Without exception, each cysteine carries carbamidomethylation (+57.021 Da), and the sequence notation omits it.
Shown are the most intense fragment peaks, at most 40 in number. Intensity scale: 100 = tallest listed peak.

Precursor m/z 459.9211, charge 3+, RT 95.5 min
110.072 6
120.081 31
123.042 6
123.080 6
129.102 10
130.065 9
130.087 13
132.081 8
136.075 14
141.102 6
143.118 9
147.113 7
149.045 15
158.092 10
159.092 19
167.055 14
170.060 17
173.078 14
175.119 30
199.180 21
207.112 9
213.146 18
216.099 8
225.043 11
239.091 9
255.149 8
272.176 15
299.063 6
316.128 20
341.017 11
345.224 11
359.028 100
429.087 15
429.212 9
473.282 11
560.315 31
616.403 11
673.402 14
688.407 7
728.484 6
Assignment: TTNFAGILSQGLR (0.90)
Mass error: +0.2 ppm
Explained intensity: 23%
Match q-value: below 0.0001
Source protein: Poly [ADP-ribose] polymerase 1 (PARP1, P09874)
Protein's organism: Homo sapiens
Precursor neutral mass: 1376.741 Da
Residues whose order the peaks leave open: T1-I7, G11-L12
Explained peaks:
| m/z | ion |
|---|---|
| 120.081 | F immonium |
| 158.092 | y1-NH3 |
| 175.119 | y1 |
| 345.224 | y3 |
| 473.282 | y4 |
| 560.315 | y5 |
| 673.402 | y6 |

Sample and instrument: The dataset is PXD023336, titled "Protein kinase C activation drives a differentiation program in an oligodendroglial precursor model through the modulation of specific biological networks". Source organism: Homo sapiens. Digestion protease: trypsin. Recorded with HCD fragmentation (instrument: Q Exactive).